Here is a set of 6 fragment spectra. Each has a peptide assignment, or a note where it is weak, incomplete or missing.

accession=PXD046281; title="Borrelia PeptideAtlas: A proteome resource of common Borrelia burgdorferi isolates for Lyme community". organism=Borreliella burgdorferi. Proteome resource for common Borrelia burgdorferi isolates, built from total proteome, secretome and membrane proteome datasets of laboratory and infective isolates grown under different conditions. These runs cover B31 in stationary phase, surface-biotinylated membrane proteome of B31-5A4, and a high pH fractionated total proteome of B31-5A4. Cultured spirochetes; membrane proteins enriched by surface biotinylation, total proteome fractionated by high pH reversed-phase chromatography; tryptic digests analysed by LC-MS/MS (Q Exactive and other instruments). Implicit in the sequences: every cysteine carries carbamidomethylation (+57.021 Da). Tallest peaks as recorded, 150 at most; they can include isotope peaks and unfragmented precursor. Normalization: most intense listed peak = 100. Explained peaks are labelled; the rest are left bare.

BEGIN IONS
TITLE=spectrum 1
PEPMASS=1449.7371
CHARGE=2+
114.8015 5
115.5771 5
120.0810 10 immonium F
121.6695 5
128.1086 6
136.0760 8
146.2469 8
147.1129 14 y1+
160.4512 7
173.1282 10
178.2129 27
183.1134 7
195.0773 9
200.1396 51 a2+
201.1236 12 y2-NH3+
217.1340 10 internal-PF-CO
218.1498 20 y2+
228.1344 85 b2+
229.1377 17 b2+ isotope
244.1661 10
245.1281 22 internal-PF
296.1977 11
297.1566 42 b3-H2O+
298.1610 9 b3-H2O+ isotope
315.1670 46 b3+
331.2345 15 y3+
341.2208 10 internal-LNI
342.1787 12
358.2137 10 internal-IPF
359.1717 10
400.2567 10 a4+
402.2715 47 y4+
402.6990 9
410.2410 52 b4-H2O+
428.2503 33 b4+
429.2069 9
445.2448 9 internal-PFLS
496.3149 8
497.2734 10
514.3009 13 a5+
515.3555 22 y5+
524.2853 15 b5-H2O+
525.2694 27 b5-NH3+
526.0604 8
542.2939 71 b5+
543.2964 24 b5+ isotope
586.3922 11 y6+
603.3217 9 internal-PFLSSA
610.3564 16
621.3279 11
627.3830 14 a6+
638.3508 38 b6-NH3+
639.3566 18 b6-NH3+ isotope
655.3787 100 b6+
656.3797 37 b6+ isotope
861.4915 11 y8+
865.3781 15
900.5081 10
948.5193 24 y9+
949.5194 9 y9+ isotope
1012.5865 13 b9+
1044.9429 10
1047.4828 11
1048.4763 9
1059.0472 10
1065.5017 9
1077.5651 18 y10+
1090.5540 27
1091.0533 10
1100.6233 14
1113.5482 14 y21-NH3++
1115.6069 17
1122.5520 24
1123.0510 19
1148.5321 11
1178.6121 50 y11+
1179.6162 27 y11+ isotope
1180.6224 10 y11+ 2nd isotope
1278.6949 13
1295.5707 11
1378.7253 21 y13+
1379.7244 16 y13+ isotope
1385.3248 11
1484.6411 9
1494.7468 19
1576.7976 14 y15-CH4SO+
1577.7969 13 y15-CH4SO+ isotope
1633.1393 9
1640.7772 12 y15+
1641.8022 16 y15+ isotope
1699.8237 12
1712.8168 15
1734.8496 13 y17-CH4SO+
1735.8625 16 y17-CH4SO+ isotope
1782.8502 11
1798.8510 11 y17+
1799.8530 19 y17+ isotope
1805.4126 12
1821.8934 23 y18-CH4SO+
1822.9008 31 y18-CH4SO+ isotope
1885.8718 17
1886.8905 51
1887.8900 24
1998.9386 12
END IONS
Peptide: NISLNIPFLSSAM[+15.9949]DTVTESQM[+15.9949]AIAIAK at M+1
Probability: 99%
Lower-ranked matches: none in contention
Elemental formula: C125H209N31O43S2 | Backbone bonds with an ion: 19 of 26

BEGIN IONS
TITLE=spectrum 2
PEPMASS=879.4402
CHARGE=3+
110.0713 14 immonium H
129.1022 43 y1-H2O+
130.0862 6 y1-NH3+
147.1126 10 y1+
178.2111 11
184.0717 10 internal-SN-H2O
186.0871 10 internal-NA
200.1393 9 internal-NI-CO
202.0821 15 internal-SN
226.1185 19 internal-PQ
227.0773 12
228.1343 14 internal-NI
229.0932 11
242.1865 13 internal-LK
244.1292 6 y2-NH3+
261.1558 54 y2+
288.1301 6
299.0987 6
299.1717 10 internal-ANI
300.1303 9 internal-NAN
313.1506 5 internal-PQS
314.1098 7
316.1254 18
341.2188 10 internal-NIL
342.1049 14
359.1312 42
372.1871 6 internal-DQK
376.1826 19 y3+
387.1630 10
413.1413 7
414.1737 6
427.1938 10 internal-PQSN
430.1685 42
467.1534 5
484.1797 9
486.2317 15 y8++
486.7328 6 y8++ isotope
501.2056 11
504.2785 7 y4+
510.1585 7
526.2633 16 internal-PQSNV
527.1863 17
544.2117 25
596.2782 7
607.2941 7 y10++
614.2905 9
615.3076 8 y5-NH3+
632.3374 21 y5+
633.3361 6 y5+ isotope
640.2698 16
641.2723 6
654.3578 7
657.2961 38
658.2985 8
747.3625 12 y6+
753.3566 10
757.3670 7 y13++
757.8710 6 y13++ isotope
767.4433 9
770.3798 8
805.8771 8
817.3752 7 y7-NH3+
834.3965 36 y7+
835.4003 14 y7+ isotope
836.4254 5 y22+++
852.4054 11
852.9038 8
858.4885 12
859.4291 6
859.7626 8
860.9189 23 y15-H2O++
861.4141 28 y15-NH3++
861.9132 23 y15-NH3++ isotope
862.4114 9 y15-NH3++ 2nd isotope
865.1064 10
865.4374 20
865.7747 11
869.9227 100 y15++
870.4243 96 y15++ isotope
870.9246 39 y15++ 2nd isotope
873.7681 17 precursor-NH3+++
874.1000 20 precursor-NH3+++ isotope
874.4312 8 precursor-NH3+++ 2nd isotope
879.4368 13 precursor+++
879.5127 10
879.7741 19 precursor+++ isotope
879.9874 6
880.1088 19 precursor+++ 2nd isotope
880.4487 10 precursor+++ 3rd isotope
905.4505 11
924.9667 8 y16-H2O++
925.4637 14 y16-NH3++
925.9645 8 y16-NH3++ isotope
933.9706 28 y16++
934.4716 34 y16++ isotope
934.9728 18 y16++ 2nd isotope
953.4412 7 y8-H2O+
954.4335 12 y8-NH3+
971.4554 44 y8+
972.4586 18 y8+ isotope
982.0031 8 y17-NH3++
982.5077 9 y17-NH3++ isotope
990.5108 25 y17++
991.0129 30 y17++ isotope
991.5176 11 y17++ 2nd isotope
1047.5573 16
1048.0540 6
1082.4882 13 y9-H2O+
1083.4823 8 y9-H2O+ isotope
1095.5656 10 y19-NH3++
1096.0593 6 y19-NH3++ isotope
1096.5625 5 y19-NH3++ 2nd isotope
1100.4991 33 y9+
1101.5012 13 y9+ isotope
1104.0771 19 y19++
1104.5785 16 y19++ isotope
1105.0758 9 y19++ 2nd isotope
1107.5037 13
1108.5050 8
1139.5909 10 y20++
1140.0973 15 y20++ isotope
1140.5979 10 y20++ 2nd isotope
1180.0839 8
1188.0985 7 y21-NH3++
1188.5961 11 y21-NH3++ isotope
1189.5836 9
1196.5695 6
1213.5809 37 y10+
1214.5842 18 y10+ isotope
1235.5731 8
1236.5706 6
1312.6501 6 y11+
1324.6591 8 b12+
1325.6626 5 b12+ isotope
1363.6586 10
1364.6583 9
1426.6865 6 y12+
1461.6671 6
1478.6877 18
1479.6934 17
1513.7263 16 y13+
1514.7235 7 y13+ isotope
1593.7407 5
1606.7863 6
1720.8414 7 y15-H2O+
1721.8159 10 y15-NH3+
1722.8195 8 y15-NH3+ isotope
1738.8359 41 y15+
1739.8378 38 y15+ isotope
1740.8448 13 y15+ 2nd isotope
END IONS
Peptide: [+42.0106]-SN[+0.9840]NANILKPQSNVLEHSDQKDNK
Probability: 70%
Lower-ranked matches: [+42.0106]-SNN[+0.9840]ANILKPQSNVLEHSDQKDNK (30%)
These differ only in where the modification sits.

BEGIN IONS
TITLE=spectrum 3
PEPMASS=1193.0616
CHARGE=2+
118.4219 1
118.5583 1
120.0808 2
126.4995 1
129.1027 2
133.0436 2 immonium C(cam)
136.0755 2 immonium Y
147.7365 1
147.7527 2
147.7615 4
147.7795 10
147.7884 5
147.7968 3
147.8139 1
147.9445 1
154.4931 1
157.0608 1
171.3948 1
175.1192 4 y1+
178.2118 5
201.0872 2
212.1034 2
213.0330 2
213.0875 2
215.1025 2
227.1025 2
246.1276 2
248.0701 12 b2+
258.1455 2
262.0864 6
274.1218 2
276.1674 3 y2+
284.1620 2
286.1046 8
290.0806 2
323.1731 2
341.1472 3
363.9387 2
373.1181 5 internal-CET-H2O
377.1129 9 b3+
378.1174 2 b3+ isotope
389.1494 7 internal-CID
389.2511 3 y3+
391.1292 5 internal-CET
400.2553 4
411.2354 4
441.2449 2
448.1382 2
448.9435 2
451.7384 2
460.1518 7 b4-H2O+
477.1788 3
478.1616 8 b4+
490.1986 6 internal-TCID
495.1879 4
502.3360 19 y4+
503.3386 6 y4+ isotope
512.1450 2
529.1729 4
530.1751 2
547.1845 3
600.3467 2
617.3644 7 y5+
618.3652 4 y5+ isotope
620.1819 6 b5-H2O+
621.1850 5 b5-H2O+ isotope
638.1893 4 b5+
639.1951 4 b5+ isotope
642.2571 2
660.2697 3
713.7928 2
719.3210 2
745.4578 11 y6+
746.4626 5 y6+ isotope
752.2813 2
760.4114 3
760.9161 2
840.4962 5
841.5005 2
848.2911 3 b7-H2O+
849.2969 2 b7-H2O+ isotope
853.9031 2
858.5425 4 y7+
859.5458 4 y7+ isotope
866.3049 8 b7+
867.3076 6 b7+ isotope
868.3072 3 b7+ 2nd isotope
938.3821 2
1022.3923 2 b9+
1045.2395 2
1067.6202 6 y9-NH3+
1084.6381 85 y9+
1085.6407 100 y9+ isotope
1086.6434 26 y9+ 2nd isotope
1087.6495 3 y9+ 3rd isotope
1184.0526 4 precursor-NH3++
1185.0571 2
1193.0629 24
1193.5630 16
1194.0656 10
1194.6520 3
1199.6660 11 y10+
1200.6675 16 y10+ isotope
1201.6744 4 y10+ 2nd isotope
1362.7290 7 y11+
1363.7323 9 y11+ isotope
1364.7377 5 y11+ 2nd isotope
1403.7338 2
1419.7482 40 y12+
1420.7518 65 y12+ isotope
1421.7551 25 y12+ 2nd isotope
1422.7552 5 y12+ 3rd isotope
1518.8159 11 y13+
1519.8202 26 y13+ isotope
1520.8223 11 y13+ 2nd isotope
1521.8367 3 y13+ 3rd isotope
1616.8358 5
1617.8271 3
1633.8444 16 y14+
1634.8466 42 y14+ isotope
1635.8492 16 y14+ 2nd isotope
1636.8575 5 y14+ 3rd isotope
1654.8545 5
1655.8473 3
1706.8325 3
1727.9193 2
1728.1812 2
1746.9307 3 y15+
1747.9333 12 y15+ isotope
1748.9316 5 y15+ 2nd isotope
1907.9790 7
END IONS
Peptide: SCETCIDVGYDPEIKDLLTR at M+1
Probability: 99%
Lower-ranked matches: none in contention
Elemental formula: C100H162N26O37S2 | Backbone bonds with an ion: 17 of 19

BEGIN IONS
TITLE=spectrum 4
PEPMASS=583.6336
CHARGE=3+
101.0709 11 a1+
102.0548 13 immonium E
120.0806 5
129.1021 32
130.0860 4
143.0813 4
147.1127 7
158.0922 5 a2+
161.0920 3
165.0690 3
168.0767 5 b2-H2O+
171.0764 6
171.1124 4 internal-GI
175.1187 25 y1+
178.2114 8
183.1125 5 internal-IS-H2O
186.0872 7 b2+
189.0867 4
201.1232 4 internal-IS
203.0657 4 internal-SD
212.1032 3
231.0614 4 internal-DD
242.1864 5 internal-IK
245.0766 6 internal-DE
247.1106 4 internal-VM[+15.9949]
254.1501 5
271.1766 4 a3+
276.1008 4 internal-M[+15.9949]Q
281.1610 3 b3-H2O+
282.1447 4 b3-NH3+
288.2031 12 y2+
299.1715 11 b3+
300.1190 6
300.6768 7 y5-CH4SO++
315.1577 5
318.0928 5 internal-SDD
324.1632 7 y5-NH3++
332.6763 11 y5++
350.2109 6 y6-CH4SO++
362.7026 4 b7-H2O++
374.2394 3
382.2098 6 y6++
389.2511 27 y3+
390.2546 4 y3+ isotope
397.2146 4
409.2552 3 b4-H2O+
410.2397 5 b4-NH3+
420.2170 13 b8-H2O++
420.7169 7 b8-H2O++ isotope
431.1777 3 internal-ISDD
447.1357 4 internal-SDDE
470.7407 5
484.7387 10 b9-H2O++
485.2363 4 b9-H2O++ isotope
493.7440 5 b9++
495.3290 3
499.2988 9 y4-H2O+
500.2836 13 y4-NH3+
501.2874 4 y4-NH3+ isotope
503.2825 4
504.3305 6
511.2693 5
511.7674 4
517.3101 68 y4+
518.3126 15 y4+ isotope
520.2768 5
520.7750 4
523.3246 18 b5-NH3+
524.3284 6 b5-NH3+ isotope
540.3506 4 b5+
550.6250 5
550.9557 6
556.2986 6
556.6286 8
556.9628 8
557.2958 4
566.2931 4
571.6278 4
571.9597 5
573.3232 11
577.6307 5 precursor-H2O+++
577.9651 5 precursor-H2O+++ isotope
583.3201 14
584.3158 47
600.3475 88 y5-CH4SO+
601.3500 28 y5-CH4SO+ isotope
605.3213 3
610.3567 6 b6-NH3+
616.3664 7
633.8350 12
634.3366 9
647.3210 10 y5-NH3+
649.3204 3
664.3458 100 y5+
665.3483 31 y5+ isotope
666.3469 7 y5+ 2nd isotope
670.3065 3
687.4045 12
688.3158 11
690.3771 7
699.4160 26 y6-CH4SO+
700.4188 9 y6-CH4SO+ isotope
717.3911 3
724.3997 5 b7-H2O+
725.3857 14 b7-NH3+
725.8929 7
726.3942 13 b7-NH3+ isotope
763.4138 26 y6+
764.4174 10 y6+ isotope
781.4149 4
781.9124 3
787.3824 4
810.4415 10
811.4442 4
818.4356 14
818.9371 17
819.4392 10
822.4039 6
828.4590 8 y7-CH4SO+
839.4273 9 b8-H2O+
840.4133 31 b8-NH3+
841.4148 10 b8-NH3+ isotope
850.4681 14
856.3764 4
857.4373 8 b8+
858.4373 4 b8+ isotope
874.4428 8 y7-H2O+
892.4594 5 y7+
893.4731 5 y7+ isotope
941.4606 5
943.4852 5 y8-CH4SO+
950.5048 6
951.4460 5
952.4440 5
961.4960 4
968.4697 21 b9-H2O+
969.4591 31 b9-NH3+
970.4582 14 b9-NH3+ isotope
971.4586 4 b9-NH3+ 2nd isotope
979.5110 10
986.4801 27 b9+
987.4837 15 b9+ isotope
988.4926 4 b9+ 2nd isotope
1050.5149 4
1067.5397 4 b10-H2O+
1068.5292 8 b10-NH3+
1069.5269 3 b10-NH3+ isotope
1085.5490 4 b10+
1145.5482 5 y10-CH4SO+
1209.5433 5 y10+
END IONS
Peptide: QGIKISDDEVM[+15.9949]QTIR
Probability: 99%
Lower-ranked matches: none in contention
Elemental formula: C72H125N21O27S | Backbone bonds with an ion: 10 of 14

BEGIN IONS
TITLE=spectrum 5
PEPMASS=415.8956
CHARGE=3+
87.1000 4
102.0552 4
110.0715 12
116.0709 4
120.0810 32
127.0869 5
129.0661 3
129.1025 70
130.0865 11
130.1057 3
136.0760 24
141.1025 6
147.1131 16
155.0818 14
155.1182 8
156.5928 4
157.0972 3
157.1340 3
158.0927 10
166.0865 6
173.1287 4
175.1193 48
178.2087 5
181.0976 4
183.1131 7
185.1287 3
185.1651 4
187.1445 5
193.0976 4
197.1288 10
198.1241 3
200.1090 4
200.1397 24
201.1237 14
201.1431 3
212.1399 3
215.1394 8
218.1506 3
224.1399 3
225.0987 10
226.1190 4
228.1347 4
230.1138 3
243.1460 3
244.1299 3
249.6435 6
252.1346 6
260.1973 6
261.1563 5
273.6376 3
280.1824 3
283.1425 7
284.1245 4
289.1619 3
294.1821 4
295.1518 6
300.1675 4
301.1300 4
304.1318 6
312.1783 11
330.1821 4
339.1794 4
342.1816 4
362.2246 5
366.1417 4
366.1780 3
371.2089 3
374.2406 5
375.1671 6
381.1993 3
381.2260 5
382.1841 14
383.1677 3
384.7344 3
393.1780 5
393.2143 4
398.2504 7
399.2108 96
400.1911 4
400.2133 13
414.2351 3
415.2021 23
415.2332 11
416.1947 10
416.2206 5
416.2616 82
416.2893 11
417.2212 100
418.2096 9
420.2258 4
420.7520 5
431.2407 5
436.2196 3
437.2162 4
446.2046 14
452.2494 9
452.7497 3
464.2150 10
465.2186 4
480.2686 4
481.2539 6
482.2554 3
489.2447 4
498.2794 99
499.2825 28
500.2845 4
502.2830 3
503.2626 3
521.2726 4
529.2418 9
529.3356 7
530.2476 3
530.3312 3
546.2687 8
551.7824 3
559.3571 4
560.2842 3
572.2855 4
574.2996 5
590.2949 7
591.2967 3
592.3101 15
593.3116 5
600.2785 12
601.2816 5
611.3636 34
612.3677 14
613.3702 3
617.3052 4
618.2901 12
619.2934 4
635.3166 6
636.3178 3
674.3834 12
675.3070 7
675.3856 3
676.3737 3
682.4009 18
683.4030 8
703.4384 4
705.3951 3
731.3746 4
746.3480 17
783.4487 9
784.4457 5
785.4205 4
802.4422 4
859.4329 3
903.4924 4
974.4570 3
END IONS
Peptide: no peptide assigned

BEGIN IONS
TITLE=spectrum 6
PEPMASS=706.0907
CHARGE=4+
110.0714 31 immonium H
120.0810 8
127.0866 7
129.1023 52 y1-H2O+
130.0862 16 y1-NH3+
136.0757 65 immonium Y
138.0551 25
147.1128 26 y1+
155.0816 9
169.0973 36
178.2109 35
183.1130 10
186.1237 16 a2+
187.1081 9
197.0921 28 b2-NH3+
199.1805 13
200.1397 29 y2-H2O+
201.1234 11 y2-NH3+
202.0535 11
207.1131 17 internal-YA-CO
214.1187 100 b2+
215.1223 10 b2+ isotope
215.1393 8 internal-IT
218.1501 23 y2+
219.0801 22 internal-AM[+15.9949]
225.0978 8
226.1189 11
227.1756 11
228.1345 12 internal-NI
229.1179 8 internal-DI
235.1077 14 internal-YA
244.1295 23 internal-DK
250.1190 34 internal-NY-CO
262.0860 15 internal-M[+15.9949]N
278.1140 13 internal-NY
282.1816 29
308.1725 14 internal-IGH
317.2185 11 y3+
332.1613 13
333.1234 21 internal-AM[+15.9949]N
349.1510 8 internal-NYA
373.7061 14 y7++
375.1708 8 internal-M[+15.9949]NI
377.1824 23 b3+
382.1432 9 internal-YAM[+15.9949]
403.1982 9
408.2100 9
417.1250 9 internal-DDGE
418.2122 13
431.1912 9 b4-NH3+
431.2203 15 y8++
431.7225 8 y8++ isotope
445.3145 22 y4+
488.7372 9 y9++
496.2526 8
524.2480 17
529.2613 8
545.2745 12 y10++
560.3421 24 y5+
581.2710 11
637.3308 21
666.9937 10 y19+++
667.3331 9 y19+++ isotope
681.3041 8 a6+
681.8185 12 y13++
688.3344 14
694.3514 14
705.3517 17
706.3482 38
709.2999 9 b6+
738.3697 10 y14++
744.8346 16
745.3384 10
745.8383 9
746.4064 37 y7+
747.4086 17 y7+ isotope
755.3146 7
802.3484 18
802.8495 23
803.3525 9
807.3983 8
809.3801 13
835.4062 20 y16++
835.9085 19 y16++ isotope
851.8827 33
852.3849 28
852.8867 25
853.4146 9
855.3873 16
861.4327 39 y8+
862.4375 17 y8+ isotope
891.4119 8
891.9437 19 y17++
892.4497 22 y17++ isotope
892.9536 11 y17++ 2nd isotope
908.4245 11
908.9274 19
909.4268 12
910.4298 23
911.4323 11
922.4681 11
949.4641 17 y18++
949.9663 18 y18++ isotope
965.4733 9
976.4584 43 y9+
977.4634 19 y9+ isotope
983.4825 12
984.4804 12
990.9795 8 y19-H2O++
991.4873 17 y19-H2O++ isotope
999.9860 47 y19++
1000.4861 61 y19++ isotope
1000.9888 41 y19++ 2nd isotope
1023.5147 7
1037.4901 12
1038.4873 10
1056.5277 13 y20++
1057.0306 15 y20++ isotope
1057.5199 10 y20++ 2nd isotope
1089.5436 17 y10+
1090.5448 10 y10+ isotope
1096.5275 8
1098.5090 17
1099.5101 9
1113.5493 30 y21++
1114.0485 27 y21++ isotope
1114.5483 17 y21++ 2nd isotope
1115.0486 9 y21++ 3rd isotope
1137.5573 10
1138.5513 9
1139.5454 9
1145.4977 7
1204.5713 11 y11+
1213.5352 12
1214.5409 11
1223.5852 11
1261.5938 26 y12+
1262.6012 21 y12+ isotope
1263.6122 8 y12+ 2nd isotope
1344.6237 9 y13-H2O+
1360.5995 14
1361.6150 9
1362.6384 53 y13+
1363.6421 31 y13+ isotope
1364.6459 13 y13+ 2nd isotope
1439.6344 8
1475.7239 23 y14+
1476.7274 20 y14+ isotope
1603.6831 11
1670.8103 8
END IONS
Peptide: VNYAM[+15.9949]NITDIGHLTGDLDDGEDKVAK at M+1
Probability: 99%
Lower-ranked matches: none in contention
Elemental formula: C119H190N32O45S | Backbone bonds with an ion: 21 of 25